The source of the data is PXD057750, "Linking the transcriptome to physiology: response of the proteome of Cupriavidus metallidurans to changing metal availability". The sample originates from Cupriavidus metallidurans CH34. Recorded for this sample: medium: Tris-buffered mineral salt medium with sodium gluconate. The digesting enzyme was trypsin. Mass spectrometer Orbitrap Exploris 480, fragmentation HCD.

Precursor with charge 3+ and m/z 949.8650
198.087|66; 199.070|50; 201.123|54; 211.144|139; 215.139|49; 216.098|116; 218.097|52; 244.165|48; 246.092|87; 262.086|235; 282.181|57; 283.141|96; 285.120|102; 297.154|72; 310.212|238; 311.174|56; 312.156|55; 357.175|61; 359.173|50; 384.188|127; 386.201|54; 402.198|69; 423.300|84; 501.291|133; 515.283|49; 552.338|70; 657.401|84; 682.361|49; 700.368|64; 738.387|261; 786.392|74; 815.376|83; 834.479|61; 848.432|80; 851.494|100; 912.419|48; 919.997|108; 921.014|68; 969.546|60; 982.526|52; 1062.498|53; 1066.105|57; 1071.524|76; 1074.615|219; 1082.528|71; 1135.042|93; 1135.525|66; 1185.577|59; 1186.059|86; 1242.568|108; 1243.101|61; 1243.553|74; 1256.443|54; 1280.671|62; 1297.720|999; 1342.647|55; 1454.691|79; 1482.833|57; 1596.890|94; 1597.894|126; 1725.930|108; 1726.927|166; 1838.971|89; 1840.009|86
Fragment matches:
y14 1297.72
int(PIV) 310.21
y21^2 1074.62
y17 iso1 1726.93
b4-18 384.19
y16 iso1 1597.89
y17 1725.93
y18^2 920.00
int(GQP) 283.14
y16 1596.89
y7 657.40
int(PIVI) 423.30
b3-18 297.15
int(PIVIE) 552.34
b4 402.20
b7 700.37
int(IEN) 357.18
y19^2 969.55
y21-17^2 1066.11
y15 1482.83
int(QSLG) 386.20
b5 515.28
b7-18 682.36
Candidate: VSQSLGQPIVIENK[+57.0215]PGANSTLGVGVVAR
Estimated confidence: 0.40
Could also be: other 0.60